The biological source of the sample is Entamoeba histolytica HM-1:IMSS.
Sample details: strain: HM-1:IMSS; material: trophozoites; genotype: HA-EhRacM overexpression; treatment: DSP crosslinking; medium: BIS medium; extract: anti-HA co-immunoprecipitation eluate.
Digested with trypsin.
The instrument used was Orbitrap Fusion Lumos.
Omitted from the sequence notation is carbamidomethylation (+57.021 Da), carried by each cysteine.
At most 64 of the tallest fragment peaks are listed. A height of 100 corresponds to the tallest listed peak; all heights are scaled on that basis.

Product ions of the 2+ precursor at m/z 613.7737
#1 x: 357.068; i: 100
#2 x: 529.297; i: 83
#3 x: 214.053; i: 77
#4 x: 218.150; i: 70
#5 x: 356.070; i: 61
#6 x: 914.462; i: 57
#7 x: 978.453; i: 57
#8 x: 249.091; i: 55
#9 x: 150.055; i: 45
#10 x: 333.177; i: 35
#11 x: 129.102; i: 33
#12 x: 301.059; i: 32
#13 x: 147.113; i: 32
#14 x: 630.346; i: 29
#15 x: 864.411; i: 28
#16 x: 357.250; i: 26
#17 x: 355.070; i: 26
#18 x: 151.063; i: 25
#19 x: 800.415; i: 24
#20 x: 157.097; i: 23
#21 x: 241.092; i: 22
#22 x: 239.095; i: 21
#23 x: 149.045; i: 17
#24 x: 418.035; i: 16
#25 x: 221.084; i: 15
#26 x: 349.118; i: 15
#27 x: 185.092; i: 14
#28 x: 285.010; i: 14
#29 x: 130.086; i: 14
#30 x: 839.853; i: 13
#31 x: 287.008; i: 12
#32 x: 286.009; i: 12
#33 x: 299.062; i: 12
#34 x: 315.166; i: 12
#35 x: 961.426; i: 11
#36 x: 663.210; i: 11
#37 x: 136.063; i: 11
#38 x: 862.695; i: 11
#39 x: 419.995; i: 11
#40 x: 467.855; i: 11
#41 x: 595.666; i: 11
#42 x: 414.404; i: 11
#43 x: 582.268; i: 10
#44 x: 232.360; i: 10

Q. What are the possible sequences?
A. TM[Oxidation]NSM[Oxidation]TPVDAK (near certain)

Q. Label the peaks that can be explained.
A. y1-H2O = 129.10 | y1-NH3 = 130.09 | y1 = 147.11 | b2-CH4SO = 185.09 | y2 = 218.15 | b2 = 249.09 | y3-H2O = 315.17 | y3 = 333.18 | M[Oxidation]NS internal = 349.12 | y5 = 529.30 | y6 = 630.35 | y8-CH4SO = 800.42 | y8 = 864.41 | y9-CH4SO = 914.46 | y9-NH3 = 961.43 | y9 = 978.45

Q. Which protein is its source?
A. Filopodin, putative (EHI_080740, C4M9P2), residues 238 to 248.

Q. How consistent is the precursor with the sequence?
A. The expected m/z is 613.7732, making the error +0.8 ppm.

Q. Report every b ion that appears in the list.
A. b2.

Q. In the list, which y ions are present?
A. y1, y2, y3, y5, y6, y8 and y9.